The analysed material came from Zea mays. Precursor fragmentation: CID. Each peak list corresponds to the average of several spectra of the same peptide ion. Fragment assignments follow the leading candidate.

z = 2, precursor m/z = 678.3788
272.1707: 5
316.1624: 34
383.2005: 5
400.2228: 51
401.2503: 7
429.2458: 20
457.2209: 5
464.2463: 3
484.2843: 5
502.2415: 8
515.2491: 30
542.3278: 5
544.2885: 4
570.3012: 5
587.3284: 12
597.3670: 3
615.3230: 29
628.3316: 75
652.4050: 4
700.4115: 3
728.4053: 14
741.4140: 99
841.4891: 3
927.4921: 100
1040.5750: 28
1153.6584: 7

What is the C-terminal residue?
Arginine, R.

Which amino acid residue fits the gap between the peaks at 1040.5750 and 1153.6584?
The spacing of 113.0834 matches leucine or isoleucine (L/I), whose residue mass is 113.0841.

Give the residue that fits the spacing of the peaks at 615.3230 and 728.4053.
A residue mass of 113.0841, that of leucine or isoleucine (L/I), matches the observed gap of 113.0823.

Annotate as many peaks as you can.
{"y4+": 400.22, "y5+": 515.25, "y6+": 628.33, "y7+": 741.41, "y8+": 927.49, "y8++": 464.25, "y9+": 1040.58, "y10+": 1153.66, "b3+": 316.16, "b4+": 429.25, "b5+": 615.32, "b6+": 728.41, "b7+": 841.49, "y4-NH3+": 383.20, "a4+": 401.25, "a5+": 587.33, "a6+": 700.41, "int. MLLW": 544.29}

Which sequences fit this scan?
AMLLWILDPAGR [confident, 99%]

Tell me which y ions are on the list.
y4, y5, y6, y7, y8, y9 and y10.